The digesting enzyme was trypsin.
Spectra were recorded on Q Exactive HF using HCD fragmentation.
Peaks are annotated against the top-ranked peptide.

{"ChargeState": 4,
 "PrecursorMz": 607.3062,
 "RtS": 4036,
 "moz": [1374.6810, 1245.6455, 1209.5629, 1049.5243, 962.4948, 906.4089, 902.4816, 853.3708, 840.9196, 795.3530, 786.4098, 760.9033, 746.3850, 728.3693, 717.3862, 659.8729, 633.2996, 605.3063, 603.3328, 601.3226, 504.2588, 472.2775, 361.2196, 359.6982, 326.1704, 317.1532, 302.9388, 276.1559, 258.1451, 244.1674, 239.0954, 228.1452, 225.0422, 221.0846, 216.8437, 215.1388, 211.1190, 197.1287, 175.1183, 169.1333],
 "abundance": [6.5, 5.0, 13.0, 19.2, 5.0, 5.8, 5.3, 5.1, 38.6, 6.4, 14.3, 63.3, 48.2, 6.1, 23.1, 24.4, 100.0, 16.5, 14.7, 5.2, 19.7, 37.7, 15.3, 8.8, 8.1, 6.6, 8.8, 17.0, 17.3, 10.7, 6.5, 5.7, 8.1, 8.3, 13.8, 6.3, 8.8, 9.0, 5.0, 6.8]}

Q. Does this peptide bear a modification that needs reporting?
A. Yes. Mods: carbamidomethylation on C7.

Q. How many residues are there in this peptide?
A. 20 residues in total.

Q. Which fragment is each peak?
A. 169.1333 [int PV-CO]; 197.1287 [int PV]; 211.1190 [b2-NH3]; 215.1388 [int TL]; 228.1452 [b2]; 258.1451 [y2-H2O]; 276.1559 [y2]; 317.1532 [b5^2]; 326.1704 [int EPV]; 472.2775 [y4]; 504.2588 [b4]; 601.3226 [y5]; 603.3328 [y10^2]; 605.3063 [a5]; 633.2996 [b5]; 659.8729 [y11^2]; 717.3862 [y12^2]; 728.3693 [b6-H2O]; 746.3850 [b6]; 760.9033 [y13^2]; 840.9196 [y14^2]; 902.4816 [y8]; 906.4089 [b7]

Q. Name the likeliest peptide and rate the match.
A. ARFEELC[Carbamidomethyl]SDLFRSTLEPVEK
Posterior probability: 99%
Next best: nothing close

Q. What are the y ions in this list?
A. y2, y4, y5, y8, y10, y11, y12, y13 and y14.